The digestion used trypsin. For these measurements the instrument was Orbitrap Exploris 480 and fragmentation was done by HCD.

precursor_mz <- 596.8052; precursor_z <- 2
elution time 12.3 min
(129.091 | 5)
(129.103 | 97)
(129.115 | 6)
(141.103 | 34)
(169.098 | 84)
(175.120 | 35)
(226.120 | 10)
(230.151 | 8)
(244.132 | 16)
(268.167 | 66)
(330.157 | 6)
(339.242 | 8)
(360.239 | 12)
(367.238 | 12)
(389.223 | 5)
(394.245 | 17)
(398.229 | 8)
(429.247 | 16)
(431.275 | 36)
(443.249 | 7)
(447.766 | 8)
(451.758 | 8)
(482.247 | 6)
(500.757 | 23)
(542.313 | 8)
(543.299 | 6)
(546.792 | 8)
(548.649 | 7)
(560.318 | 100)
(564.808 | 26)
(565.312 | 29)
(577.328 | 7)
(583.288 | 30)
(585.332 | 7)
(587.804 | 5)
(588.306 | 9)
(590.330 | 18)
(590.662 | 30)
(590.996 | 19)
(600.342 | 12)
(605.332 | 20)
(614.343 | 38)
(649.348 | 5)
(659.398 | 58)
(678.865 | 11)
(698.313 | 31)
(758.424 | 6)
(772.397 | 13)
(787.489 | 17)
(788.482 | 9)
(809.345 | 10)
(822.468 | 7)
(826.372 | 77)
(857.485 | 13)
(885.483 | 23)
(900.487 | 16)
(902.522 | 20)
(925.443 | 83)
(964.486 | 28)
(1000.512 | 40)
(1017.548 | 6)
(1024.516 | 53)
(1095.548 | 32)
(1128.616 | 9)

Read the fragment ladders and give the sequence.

A neutral mass of 1191.596 Da follows from the precursor at m/z 596.8052 with charge 2+.

y ions read from the C-terminal end; the starting point is water plus a proton (19.018):
y1 175.120: +156.102 = R
y? 583.288: +408.168 = an open gap
y? 698.313: +115.025 = D
y? 826.372: +128.059 = Q
y? 925.443: +99.071 = V
y? 1024.516: +99.073 = V
y? 1095.548: +71.032 = A
Step from the last y ion to MH+: 97.06 = P

b series, N-terminal end first, starting from the mass of a proton (1.007):
b2 169.098: +168.091 = possibly A + P (order not shown)
b3 268.167: +99.069 = V
b4 367.238: +99.071 = V

Together the steps give PAVVQD(408.168 Da)R, with each open stretch written as its mass.

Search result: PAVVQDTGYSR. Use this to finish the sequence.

TGYS accounts for the 408.168 gap (calc. 408.164).
Total: 1191.588 Da calculated, 1191.596 Da from the precursor.

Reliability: 99%
What each peak is: immonium R 129.115 | a2 141.103 | b2 169.098 | y1 175.120 | b3 268.167 | a4 339.242 | b4 367.238 | y5 583.288 | parent-H2O++ 587.804 | y6 698.313 | y7-NH3 809.345 | y7 826.372 | y8 925.443 | y9 1024.516 | y10 1095.548